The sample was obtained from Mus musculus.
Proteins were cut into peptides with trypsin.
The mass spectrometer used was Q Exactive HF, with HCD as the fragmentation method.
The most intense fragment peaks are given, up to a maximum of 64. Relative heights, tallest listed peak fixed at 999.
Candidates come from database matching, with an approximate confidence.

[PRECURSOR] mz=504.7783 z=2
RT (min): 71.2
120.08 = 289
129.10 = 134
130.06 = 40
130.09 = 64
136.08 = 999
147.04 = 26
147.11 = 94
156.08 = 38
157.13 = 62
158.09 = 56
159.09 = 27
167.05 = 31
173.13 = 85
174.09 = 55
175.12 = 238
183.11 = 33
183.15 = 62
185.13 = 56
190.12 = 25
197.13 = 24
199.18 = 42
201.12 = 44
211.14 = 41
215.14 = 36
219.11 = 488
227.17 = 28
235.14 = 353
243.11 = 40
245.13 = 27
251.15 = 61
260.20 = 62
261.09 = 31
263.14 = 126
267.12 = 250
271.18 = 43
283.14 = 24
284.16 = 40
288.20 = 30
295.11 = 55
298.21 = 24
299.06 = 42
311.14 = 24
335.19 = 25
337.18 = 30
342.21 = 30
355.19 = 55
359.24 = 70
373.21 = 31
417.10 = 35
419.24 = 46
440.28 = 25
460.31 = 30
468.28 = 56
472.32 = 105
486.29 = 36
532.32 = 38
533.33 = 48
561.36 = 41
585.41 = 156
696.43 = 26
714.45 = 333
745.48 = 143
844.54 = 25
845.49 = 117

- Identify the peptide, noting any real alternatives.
  YMELLALR
Reliability: 99%

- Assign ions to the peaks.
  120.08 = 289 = none
129.10 = 134 = none
130.06 = 40 = none
130.09 = 64 = none
136.08 = 999 = imm(Y)
147.04 = 26 = none
147.11 = 94 = none
156.08 = 38 = none
157.13 = 62 = int LA-CO
158.09 = 56 = y1-NH3
159.09 = 27 = none
167.05 = 31 = none
173.13 = 85 = none
174.09 = 55 = none
175.12 = 238 = y1
183.11 = 33 = none
183.15 = 62 = none
185.13 = 56 = int LA
190.12 = 25 = none
197.13 = 24 = none
199.18 = 42 = int LL-CO
201.12 = 44 = none
211.14 = 41 = none
215.14 = 36 = none
219.11 = 488 = none
227.17 = 28 = int LL
235.14 = 353 = none
243.11 = 40 = none
245.13 = 27 = none
251.15 = 61 = none
260.20 = 62 = none
261.09 = 31 = int ME
263.14 = 126 = none
267.12 = 250 = a2
271.18 = 43 = y2-NH3
283.14 = 24 = none
284.16 = 40 = none
288.20 = 30 = y2
295.11 = 55 = b2
298.21 = 24 = int LLA
299.06 = 42 = none
311.14 = 24 = none
335.19 = 25 = none
337.18 = 30 = none
342.21 = 30 = y3-NH3
355.19 = 55 = none
359.24 = 70 = y3
373.21 = 31 = none
417.10 = 35 = none
419.24 = 46 = none
440.28 = 25 = none
460.31 = 30 = none
468.28 = 56 = none
472.32 = 105 = y4
486.29 = 36 = none
532.32 = 38 = none
533.33 = 48 = none
561.36 = 41 = none
585.41 = 156 = y5
696.43 = 26 = y6-H2O
714.45 = 333 = y6
745.48 = 143 = none
844.54 = 25 = none
845.49 = 117 = y7
Probably co-isolated: YVALTSLLK (2+, m/z 504.31): y1 147.11, y2 260.20, b2 263.14, y4 460.31, y5 561.36, y7 745.48, y8 844.54